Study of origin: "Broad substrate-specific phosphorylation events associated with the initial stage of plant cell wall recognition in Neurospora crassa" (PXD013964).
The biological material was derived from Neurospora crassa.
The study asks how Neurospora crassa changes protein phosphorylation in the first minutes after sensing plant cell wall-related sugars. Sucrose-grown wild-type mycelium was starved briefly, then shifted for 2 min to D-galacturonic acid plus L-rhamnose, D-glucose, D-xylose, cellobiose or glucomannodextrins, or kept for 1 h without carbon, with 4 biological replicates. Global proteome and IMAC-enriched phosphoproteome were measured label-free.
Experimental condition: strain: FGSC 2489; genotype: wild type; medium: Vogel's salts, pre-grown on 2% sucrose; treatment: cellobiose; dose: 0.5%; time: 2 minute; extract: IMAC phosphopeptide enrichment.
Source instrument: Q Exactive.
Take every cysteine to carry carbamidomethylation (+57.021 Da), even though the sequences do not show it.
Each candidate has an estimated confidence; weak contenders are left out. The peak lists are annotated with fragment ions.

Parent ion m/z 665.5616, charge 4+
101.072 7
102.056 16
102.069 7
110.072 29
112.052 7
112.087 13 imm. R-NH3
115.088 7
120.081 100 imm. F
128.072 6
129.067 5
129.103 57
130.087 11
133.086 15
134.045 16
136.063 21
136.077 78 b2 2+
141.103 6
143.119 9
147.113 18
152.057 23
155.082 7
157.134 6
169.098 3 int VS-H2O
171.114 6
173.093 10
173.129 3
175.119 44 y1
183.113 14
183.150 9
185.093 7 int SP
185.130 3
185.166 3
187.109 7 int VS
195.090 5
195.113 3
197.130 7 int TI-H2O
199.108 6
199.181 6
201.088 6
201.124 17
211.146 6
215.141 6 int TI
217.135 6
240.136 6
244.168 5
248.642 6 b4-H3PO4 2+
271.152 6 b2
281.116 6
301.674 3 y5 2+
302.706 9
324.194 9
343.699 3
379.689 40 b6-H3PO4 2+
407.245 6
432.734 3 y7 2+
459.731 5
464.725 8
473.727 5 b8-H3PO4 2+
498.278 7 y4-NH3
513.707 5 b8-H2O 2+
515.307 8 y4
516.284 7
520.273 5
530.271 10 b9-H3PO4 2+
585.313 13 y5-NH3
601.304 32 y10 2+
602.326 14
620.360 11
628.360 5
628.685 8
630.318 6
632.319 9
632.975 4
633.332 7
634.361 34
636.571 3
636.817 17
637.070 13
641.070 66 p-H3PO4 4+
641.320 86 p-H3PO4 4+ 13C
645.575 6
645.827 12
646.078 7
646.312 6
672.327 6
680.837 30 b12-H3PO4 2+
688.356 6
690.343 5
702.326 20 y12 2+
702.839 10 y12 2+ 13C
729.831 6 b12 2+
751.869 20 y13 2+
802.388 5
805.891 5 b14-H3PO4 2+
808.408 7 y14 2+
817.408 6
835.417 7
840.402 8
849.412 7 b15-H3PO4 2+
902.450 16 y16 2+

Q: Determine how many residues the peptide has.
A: Peptide length = 22 residues.

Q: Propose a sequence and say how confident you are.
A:
1) RNS(+79.97)RFDSTIVSDYSSYVSPSRR (confidence 98%)

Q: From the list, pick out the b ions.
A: b2 and b12.